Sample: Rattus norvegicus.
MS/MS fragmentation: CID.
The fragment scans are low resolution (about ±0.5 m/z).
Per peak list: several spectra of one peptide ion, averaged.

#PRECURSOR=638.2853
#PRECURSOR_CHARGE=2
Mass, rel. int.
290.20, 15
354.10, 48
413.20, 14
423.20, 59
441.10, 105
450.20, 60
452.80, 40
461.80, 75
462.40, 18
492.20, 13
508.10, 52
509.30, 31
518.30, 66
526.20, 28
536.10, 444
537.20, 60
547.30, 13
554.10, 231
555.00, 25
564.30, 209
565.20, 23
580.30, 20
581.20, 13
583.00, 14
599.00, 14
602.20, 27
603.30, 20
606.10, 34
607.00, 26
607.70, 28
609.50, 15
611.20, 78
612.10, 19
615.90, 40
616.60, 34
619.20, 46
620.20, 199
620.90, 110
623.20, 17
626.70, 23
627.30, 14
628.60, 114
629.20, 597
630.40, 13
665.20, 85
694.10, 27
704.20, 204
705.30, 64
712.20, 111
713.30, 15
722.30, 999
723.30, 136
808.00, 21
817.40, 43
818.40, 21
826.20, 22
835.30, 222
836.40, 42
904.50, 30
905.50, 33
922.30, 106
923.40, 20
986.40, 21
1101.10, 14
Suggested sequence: Q[Gln->pyro-Glu]ELSIGTNC[Carbamidomethyl]DR
Assignment confidence: 99%
Share of listed intensity explained: 77%
Bond coverage: 8 of 10
Assigned peaks:
  354.10 b3
  423.20 b4-H2O
  441.10 b4
  450.20 y3
  461.80 y8++
  518.30 y9++
  526.20 a5
  536.10 b5-H2O
  554.10 b5
  555.00 b5 M+1
  564.30 y4
  565.20 y4 M+1
  611.20 b6
  612.10 b6 M+1
  629.20 prec-H2O++
  665.20 y5
  704.20 y6-H2O
  705.30 y6-H2O M+1
  712.20 b7
  713.30 b7 M+1
  722.30 y6
  723.30 y6 M+1
  826.20 b8
  835.30 y7
  836.40 y7 M+1
  922.30 y8
  923.40 y8 M+1
  986.40 b9